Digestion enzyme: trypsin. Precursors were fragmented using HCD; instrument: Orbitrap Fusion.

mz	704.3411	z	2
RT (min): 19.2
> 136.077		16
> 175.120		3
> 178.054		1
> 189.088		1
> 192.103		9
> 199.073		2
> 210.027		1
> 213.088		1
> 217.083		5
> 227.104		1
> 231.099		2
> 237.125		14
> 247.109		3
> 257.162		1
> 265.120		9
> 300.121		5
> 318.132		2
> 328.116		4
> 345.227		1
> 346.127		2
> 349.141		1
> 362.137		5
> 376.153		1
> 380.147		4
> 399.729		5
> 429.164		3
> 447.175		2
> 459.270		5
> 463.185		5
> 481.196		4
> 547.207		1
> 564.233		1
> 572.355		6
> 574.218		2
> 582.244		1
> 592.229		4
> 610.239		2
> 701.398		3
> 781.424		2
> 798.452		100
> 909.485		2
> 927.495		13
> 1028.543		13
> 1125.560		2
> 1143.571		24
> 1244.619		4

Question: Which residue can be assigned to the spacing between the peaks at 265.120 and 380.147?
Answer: Gap: 115.027 | Match: aspartate (D) | Residue mass: 115.027

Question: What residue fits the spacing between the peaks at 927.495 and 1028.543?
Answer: Observed 101.048, residue mass 101.048, matched to threonine (T).

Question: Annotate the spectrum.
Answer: y_1 (175.12), y_3 (345.23), y_4 (459.27), y_5 (572.36), y_6 (701.40), y_7 (798.45), y_7^2 (399.73), y_8 (927.50), y_9 (1028.54), y_10 (1143.57), y_11 (1244.62), b_2 (265.12), b_3 (380.15), b_4 (481.20), b_5 (610.24), y_2-NH3 (257.16), y_7-NH3 (781.42), y_8-H2O (909.49), y_10-H2O (1125.56), b_2-H2O (247.11), b_3-H2O (362.14), b_4-H2O (463.19), b_5-H2O (592.23), a_2 (237.13), a_5 (582.24), int TD-CO (189.09), int TD-H2O (199.07), int TE-H2O (213.09), int TD (217.08), int EP (227.10), int TE (231.10), int TDT-H2O (300.12), int TDT (318.13), int DTE-H2O (328.12), int DTE (346.13), int TDTE (447.18), imm(Y) (136.08)

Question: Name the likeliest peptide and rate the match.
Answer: YTDTEPEINAVR (confidence 99%)

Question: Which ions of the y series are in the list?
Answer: y1, y3, y4, y5, y6, y7, y8, y9, y10 and y11.

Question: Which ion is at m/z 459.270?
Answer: The ion at m/z 459.270 is y_4, corresponding to the last 4 residues (NAVR), charge 1+.